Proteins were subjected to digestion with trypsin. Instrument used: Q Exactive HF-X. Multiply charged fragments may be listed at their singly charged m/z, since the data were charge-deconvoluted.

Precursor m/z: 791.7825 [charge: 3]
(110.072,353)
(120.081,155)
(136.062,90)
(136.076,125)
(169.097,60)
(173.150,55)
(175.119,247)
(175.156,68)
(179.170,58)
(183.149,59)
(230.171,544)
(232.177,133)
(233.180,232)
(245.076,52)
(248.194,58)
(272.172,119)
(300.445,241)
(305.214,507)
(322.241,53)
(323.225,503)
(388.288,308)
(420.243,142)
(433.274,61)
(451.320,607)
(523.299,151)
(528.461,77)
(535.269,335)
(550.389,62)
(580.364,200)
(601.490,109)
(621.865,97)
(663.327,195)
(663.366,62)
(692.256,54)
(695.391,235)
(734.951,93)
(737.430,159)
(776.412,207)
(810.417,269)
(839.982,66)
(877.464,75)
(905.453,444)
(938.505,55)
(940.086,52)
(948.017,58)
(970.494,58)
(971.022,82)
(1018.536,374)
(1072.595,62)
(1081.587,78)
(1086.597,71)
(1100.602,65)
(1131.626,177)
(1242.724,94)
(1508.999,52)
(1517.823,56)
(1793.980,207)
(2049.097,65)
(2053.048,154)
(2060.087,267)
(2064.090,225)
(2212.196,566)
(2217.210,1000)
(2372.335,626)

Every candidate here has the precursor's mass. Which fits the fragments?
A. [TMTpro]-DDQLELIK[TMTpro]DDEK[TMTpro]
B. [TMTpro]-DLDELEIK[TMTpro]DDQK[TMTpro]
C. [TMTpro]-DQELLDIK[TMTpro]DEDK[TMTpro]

It is A, [TMTpro]-DDQLELIK[TMTpro]DDEK[TMTpro]. Matches (b and y ions) = 16 for A, 2 for B and 9 for C.

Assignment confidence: 0.99
Fragment ions:
305.214: whole tag
420.243: b1
451.320: y1
535.269: b2
580.364: y2
621.865: y5^2+
663.327: b3
663.366: int(K[TMTpro]DD)
695.391: y3
734.951: y7^2+
776.412: b4
810.417: y4
839.982: b9^2+
877.464: a5
905.453: b5
1018.536: b6
1131.626: b7
1242.724: y5
1793.980: b10